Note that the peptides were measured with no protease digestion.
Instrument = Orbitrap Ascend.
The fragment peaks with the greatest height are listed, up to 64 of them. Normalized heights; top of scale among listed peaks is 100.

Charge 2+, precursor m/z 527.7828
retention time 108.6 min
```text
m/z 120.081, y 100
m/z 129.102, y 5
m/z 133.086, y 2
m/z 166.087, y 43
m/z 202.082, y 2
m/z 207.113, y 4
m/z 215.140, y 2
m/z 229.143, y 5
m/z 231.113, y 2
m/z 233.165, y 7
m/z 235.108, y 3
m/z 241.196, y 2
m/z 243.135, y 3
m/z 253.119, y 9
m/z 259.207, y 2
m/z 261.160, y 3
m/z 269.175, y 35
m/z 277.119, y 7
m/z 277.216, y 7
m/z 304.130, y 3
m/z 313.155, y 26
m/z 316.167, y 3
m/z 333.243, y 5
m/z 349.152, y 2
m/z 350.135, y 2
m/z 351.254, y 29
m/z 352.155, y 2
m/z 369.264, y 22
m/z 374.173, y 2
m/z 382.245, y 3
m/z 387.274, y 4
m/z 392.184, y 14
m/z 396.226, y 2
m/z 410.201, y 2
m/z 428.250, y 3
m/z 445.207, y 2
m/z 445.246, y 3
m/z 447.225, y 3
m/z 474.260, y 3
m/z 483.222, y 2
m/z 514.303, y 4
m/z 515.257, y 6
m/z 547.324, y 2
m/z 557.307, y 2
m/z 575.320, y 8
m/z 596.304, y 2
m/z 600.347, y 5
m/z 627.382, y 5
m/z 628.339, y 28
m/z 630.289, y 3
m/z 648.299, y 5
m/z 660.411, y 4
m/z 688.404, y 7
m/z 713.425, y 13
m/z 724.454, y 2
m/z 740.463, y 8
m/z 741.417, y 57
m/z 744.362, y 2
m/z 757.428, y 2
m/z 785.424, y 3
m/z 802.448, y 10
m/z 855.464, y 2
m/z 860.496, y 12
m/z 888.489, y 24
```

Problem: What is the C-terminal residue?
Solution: Residue: phenylalanine (F).

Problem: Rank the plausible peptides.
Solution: KIADFLNSF, 0.99

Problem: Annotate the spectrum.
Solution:
120.081 → Imm-F
166.087 → y_1
235.108 → y_2-H2O
253.119 → y_2
349.152 → y_3-H2O
350.135 → y_3-NH3
428.250 → b_4
445.246 → b_8(2+)
447.225 → internal-IADF
547.324 → a_5
557.307 → b_5-H2O
575.320 → b_5
660.411 → a_6
688.404 → b_6
785.424 → b_7-NH3
802.448 → b_7